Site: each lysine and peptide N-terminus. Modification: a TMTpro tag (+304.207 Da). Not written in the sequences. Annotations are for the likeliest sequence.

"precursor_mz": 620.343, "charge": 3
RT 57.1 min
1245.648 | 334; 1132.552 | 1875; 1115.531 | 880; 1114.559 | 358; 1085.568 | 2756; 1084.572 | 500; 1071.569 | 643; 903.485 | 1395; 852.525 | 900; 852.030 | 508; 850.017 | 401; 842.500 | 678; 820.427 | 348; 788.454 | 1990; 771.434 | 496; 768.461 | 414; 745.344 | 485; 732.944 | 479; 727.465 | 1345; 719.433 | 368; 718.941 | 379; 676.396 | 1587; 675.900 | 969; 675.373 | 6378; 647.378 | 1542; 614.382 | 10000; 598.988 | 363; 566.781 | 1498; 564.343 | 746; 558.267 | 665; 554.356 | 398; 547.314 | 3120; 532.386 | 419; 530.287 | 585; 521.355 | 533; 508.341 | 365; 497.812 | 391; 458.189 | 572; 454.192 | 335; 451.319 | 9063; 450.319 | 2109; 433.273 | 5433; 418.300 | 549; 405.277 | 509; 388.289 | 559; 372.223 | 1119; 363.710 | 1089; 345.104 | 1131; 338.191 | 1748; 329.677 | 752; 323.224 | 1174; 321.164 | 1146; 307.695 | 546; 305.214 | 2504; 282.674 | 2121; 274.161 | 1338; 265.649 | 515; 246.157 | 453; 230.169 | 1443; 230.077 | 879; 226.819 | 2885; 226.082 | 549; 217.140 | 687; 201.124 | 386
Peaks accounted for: 230.077 = internal DN, 305.214 = whole tag, 307.695 = y2++, 345.104 = internal DND, 405.277 = a1, 433.273 = b1, 451.319 = y1, 458.189 = internal LDND, 530.287 = b2-NH3, 547.314 = b2, 614.382 = y2, 647.378 = a3, 675.373 = b3, 727.465 = y3, 771.434 = b4-NH3, 788.454 = b4, 842.500 = y4, 903.485 = b5, 1071.569 = y6, 1115.531 = b7-NH3, 1132.552 = b7, 1245.648 = b8
First choice: QNQLDNDLYK, high, 99%
Elemental formula: C69[13C]14H133N17[15N]4O26; Theoretical neutral mass: 1858.0082 Da; Share of listed intensity explained: 59%; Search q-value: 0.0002; Neutral mass: 1858.007 Da

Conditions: Species of origin: Bdellovibrio bacteriovorus HD100. The digest was prepared with trypsin. Measured on Orbitrap Fusion Lumos.